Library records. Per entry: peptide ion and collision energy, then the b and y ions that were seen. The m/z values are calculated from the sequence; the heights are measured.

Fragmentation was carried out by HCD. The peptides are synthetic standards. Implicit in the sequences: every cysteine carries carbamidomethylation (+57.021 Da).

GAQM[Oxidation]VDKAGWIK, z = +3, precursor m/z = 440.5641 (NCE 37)
916.53 : 152 [y8]
817.46 : 319 [y7]
702.43 : 243 [y6]
574.33 : 557 [y5]
532.28 : 61 [y9^2]
503.30 : 460 [y4]
458.77 : 114 [y8^2]
446.28 : 122 [y3]
409.23 : 117 [y7^2]
404.16 : 45 [b4]
351.72 : 81 [y6^2]
260.20 : 494 [y2]
257.12 : 94 [b3]
147.11 : 999 [y1]
129.07 : 651 [b2]

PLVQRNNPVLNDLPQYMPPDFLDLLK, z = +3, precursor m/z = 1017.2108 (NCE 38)
1473.82 : 136 [b13]
1360.73 : 905 [b12]
1188.63 : 168 [y10]
1131.66 : 167 [b10]
1057.59 : 999 [y9]
1018.58 : 194 [b9]
960.54 : 286 [y8]
822.46 : 433 [b7]
748.46 : 172 [y6]
737.41 : 174 [b13^2]
680.87 : 242 [b12^2]
566.34 : 170 [b10^2]
509.79 : 301 [b9^2]
460.26 : 314 [b8^2]
411.73 : 406 [b7^2]
310.21 : 175 [b3]
260.20 : 141 [y2]
211.14 : 454 [b2]
147.11 : 251 [y1]

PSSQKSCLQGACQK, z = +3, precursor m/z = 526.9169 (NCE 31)
1179.56 : 41 [y10]
1144.54 : 9 [b11]
1051.47 : 156 [y9]
1016.48 : 19 [b9]
964.43 : 63 [y8]
888.42 : 36 [b8]
804.40 : 94 [y7]
775.34 : 35 [b7]
741.35 : 999 [y13^2]
716.82 : 15 [b13^2]
697.83 : 497 [y12^2]
691.32 : 245 [y6]
654.31 : 66 [y11^2]
652.79 : 26 [b12^2]
615.31 : 18 [b6]
590.28 : 140 [y10^2]
572.77 : 37 [b11^2]
563.26 : 583 [y5]
537.26 : 27 [b10^2]
528.28 : 44 [b5]
526.24 : 14 [y9^2]
508.75 : 57 [b9^2]
506.24 : 76 [y4]
482.72 : 11 [y8^2]
444.72 : 41 [b8^2]
435.20 : 128 [y3]
400.18 : 79 [b4]
388.17 : 65 [b7^2]
346.16 : 24 [y6^2]
308.16 : 10 [b6^2]
275.17 : 57 [y2]
272.12 : 33 [b3]
185.09 : 212 [b2]
147.11 : 103 [y1]

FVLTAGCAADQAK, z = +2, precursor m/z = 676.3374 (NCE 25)
1105.53 : 600 [y11]
992.45 : 796 [y10]
891.40 : 738 [y9]
820.36 : 999 [y8]
763.34 : 155 [y7]
749.37 : 74 [b7]
603.31 : 178 [y6]
602.80 : 63 [y12^2]
553.27 : 580 [y11^2]
496.73 : 45 [y10^2]
461.28 : 83 [b4]
461.24 : 74 [y4]
446.20 : 42 [y9^2]
360.23 : 280 [b3]
346.21 : 74 [y3]
247.14 : 924 [b2]
218.15 : 42 [y2]
147.11 : 107 [y1]

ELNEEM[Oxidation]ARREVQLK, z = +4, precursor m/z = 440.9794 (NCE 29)
759.89 : 25 [y12^2]
702.87 : 58 [y11^2]
687.33 : 82 [b11^2]
638.35 : 64 [y10^2]
573.82 : 11 [y9^2]
573.27 : 59 [b9^2]
544.62 : 81 [y13^3]
538.93 : 23 [b13^3]
506.93 : 999 [y12^3]
487.32 : 12 [y4]
468.91 : 416 [y11^3]
425.90 : 239 [y10^3]
386.74 : 7 [y6^2]
382.89 : 83 [y9^3]
333.87 : 40 [y8^3]
260.20 : 55 [y2]
243.13 : 31 [b2]
147.11 : 197 [y1]

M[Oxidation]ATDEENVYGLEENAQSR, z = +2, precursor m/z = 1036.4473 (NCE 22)
1897.78 : 13 [b17]
1853.81 : 22 [y16]
1810.74 : 35 [b16]
1752.77 : 47 [y15]
1682.69 : 30 [b15]
1637.74 : 43 [y14]
1611.65 : 22 [b14]
1508.70 : 92 [y13]
1497.60 : 47 [b13]
1379.66 : 186 [y12]
1368.56 : 78 [b12]
1265.61 : 145 [y11]
1239.52 : 168 [b11]
1166.54 : 999 [y10]
1126.44 : 67 [b10]
1069.41 : 317 [b9]
1003.48 : 929 [y9]
962.93 : 7 [y17^2]
946.46 : 143 [y8]
927.41 : 73 [y16^2]
906.35 : 630 [b8]
833.37 : 555 [y7]
807.28 : 136 [b7]
704.33 : 265 [y6]
693.24 : 153 [b6]
575.29 : 195 [y5]
564.20 : 124 [b5]
461.25 : 132 [y4]
435.15 : 91 [b4]
390.21 : 147 [y3]
320.13 : 64 [b3]
262.15 : 167 [y2]
219.08 : 122 [b2]
175.12 : 55 [y1]

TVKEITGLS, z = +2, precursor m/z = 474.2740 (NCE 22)
846.49 : 18 [y8]
842.50 : 311 [b8]
747.42 : 597 [y7]
729.41 : 999 [b7]
672.39 : 140 [b6]
619.33 : 14 [y6]
571.34 : 127 [b5]
490.29 : 7 [y5]
458.26 : 40 [b4]
421.75 : 216 [b8^2]
377.20 : 101 [y4]
365.21 : 115 [b7^2]
336.70 : 10 [b6^2]
329.22 : 19 [b3]
276.16 : 45 [y3]
219.13 : 144 [y2]
201.12 : 310 [b2]
106.05 : 320 [y1]

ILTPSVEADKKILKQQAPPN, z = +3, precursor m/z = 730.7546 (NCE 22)
1039.09 : 110 [y19^2]
982.54 : 799 [y18^2]
981.08 : 32 [b18^2]
932.02 : 999 [y17^2]
895.50 : 20 [y8]
883.49 : 30 [y16^2]
790.44 : 41 [y14^2]
648.38 : 26 [b12^2]
632.89 : 44 [y11^2]
328.22 : 234 [b3]
327.17 : 211 [y3]
230.11 : 30 [y2]
227.18 : 382 [b2]
133.06 : 39 [y1]

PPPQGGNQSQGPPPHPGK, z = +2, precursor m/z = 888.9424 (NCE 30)
1582.77 : 108 [y16]
1476.70 : 103 [b15]
1048.48 : 43 [b11]
840.42 : 999 [y17^2]
791.89 : 391 [y16^2]
786.43 : 49 [y8]
776.37 : 54 [b8]
738.85 : 185 [b15^2]
729.40 : 92 [y7]
632.35 : 55 [y6]
420.22 : 40 [b4]
301.19 : 461 [y3]
204.13 : 33 [y2]
195.11 : 56 [b2]

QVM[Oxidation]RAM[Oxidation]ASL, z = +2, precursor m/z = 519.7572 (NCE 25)
910.45 : 95 [y8]
907.41 : 136 [b8]
820.38 : 366 [b7]
811.38 : 807 [y7]
749.34 : 346 [b6]
664.34 : 232 [y6]
602.31 : 120 [b5]
531.27 : 62 [b4]
508.24 : 42 [y5]
455.73 : 47 [y8^2]
454.21 : 999 [b8^2]
437.21 : 198 [y4]
410.69 : 511 [b7^2]
375.18 : 323 [b6^2]
375.17 : 323 [b3]
290.17 : 279 [y3]
228.13 : 227 [b2]
219.13 : 971 [y2]
132.10 : 412 [y1]

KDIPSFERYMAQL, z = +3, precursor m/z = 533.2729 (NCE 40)
1338.65 : 27 [b11]
910.45 : 69 [y7]
688.37 : 34 [b6]
669.83 : 56 [b11^2]
634.31 : 182 [b10^2]
625.30 : 44 [y5]
568.79 : 228 [b9^2]
541.30 : 69 [b5]
487.26 : 285 [b8^2]
454.27 : 38 [b4]
357.21 : 731 [b3]
244.13 : 626 [b2]
132.10 : 999 [y1]

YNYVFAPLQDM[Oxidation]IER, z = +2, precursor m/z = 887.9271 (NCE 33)
1497.74 : 15 [y12]
1334.68 : 63 [y11]
1235.61 : 258 [y10]
1088.54 : 182 [y9]
1017.50 : 407 [y8]
968.49 : 4 [b8]
920.45 : 15 [y7]
807.37 : 30 [y6]
758.35 : 18 [b6]
687.31 : 18 [b5]
679.31 : 22 [y5]
564.28 : 63 [y4]
544.77 : 10 [y9^2]
540.25 : 48 [b4]
509.26 : 60 [y8^2]
441.18 : 476 [b3]
417.25 : 14 [y3]
304.16 : 21 [y2]
278.11 : 999 [b2]
175.12 : 71 [y1]

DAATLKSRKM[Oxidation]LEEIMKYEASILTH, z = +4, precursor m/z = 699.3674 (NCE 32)
933.47 : 161 [y8]
931.50 : 89 [b16^2]
870.13 : 63 [y22^3]
867.45 : 303 [b15^2]
846.78 : 91 [b22^3]
846.45 : 73 [y21^3]
812.77 : 79 [y20^3]
809.09 : 31 [b21^3]
801.93 : 212 [b14^2]
775.08 : 82 [y19^3]
771.39 : 90 [b20^3]
770.40 : 244 [y7]
745.39 : 148 [b13^2]
742.38 : 55 [b19^3]
732.38 : 54 [y18^3]
718.70 : 76 [b18^3]
680.87 : 50 [b12^2]
675.69 : 50 [b17^3]
653.35 : 100 [y11^2]
641.36 : 219 [y6]
621.33 : 18 [b16^3]
570.32 : 85 [y5]
531.28 : 69 [y9^2]
486.29 : 27 [b9^2]
483.29 : 41 [y4]
472.24 : 21 [b5]
467.24 : 50 [y8^2]
370.21 : 95 [y3]
359.16 : 79 [b4]
258.11 : 100 [b3]
257.12 : 274 [y2]
187.07 : 191 [b2]
156.08 : 999 [y1]